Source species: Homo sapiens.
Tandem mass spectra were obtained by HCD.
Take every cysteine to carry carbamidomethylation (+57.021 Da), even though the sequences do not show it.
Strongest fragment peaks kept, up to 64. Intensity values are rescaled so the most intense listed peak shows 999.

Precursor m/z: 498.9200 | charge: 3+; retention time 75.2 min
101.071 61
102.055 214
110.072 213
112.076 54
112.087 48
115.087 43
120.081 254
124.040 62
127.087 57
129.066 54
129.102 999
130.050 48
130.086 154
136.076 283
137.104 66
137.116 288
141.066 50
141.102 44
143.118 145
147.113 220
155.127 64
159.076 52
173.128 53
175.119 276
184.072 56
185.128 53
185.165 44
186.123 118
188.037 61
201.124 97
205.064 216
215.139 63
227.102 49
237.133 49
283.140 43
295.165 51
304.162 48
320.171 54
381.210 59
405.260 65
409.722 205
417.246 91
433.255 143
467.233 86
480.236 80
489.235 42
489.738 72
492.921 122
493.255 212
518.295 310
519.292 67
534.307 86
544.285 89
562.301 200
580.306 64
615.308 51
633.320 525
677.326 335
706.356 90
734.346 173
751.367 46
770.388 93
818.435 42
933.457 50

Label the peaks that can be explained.
| m/z | ion |
|---|---|
| 175.12 | y1 +R |
| 304.16 | y2 +E |
| 417.25 | y3 +L |
| 518.30 | y4 +T |
| 633.32 | y5 +D |
| 381.21 | y6++ +K |
| 818.44 | y7 +G |
| 409.72 | y7++ |
| 933.46 | y8 +N[Deamidated] |
| 467.23 | y8++ |
| 320.17 | b2 +RY |
| 433.26 | b3 +L |
| 562.30 | b4 +E |
| 677.33 | b5 +N[Deamidated] |
| 734.35 | b6 +G |
| 489.24 | b8++ +KD |
| 615.31 | y5-H2O |
| 544.29 | b4-H2O |
| 480.24 | b8-H2O++ |
| 405.26 | a3 |
| 534.31 | a4 |
| 706.36 | a6 |
| 492.92 | parent-H2O+++ |
| 186.12 | GK internal |
| 215.14 | TL internal |
| 102.06 | imm(E) |
| 112.09 | imm(R-NH3) |
| 136.08 | imm(Y) |
| 493.26 | parent-H2O+++ isotope |

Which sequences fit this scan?
RYLEN[Deamidated]GKDTLER
How sure: 90%

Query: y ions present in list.
y1, y2, y3, y4, y5, y6, y7 and y8.

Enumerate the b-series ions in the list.
b2, b3, b4, b5, b6 and b8.